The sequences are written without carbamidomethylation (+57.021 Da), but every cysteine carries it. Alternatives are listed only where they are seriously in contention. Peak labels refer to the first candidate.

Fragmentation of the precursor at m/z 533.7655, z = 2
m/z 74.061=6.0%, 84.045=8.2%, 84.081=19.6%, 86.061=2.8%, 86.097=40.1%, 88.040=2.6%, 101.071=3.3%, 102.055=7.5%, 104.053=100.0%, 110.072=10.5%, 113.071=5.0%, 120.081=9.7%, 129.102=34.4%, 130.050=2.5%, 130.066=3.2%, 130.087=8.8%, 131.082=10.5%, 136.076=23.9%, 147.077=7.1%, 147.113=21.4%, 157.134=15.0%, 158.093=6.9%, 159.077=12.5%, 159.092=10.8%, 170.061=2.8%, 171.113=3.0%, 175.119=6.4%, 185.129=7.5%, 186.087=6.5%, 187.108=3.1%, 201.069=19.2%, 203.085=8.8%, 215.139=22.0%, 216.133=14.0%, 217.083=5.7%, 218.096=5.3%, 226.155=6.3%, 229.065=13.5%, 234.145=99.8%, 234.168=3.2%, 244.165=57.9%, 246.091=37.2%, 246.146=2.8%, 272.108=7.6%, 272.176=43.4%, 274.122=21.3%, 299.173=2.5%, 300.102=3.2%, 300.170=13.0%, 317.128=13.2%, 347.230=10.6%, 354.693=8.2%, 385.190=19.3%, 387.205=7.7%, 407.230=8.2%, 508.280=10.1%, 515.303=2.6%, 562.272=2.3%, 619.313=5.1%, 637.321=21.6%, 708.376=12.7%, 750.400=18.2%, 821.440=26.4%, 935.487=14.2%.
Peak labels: imm M 104.053 | y(2) 244.165 | imm L/I 86.097 | b(2) 246.091 | y(1)-H2O 129.102 | y(7) 821.440 | imm Y 136.076 | y(5) 637.321 | y(1) 147.113 | imm K-NH3 84.081 | y(6) 750.400 | AL-CO internal 157.134 | y(8) 935.487 | b(2)-NH3 229.065 | b(3) 317.128 | y(4) 508.280 | y(1)-NH3 130.087 | imm E-H2O 84.045 | y(3) 407.230 | imm E 102.055 | AL internal 185.129 | NA-CO internal 158.093 | NA internal 186.087 | y(2)-H2O 226.155 | imm T 74.061 | a(2) 218.096 | y(5)-H2O 619.313 | b(3)-NH3 300.102 | NAL internal 299.173
Top candidate: MNALETYPK
Confidence: 99%
Alternative assignments: none in contention
Monoisotopic mass: 1065.5165 Da
Intensity explained: 57%
Bond coverage: 8 of 8
Protein: mRNA (guanine-N(7))-methyltransferase (NEMVEDRAFT_v1g12461, A7S6Z4)
Position in protein: 271-279
Organism: Nematostella vectensis
Precursor neutral mass: 1065.516 Da

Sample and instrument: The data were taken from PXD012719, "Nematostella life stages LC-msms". The sample under study is from Nematostella vectensis. Cleaved with trypsin. Analysis was carried out on Q Exactive. Fragment peaks have been charge-reduced to 1+ wherever their charge could be determined.